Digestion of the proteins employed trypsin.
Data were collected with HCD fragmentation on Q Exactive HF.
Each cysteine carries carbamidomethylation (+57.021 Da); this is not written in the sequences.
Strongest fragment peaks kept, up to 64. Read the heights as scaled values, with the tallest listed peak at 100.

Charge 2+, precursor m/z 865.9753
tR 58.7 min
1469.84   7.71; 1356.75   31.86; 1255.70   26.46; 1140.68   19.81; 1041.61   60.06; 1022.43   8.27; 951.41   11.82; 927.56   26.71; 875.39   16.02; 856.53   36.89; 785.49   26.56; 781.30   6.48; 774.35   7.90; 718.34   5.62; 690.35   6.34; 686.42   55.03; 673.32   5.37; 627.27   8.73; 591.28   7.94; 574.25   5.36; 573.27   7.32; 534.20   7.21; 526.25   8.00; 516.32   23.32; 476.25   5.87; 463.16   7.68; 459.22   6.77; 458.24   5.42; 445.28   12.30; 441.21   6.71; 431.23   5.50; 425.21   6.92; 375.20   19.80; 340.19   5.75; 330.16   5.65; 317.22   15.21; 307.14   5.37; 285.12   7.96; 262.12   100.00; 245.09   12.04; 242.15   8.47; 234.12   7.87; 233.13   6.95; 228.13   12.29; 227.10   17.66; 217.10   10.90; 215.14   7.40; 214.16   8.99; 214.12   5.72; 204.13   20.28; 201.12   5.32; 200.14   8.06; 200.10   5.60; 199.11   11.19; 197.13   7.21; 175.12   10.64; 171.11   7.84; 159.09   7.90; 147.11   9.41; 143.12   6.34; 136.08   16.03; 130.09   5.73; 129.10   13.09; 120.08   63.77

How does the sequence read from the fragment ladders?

Charge 2+ and m/z 865.9753 put the neutral mass of the precursor at 1729.936 Da.

y series, C-terminal end first, starting from the mass of water plus a proton (19.018):
y1 147.11: +128.09 = K
y2 204.13: +57.02 = G
y3 317.22: +113.09 = L/I
y4 445.28: +128.06 = Q
y5 516.32: +71.04 = A
y7 686.42: +170.10 = tentatively A + V, or G + L/I, order unknown
y8 785.49: +99.07 = V
y9 856.53: +71.04 = A
y10 927.56: +71.03 = A
y11 1041.61: +114.05 = N
y12 1140.68: +99.07 = V
y13 1255.70: +115.02 = D
y14 1356.75: +101.05 = T
y15 1469.84: +113.09 = L/I
Delta mass, final y ion to intact peptide (MH+): 261.10 = tentatively F + N, order unknown

Beginning at a proton (1.007), read the b ions from the N-terminus:
b2 262.12: +261.11 = tentatively F + N, order unknown
b3 375.20: +113.08 = L/I
b4 476.25: +101.05 = T
b5 591.28: +115.03 = D
b6 690.35: +99.07 = V

Combined: <261.11>LTDVNAAV<170.10>AQLGK. These steps give only the mass of each gap. Mass does not tell L from I, so L stands for either.

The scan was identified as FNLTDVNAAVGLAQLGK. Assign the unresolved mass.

261.11: FN, 261.111 by calculation
170.10: GL, 170.106 by calculation
Whole peptide: calculated 1729.936 Da, measured 1729.936.

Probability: 0.99
Fragment ions:
147.11	y1+
204.13	y2+
317.22	y3+
445.28	y4+
516.32	y5+
686.42	y7+
785.49	y8+
856.53	y9+
927.56	y10+
1041.61	y11+
1140.68	y12+
1255.70	y13+
1356.75	y14+
1469.84	y15+
262.12	b2+
375.20	b3+
476.25	b4+
591.28	b5+
690.35	b6+
129.10	y1-H2O+
130.09	y1-NH3+
245.09	b2-NH3+
458.24	b4-H2O+
459.22	b4-NH3+
573.27	b5-H2O+
574.25	b5-NH3+
673.32	b6-NH3+
234.12	a2+
143.12	int AV-CO
171.11	int AV
197.13	int LT-H2O
200.10	int AQ
200.14	int NL-CO
214.12	int VN
214.16	int QL-CO
215.14	int LT
228.13	int NL
242.15	int QL
330.16	int LTD
120.08	imm(F)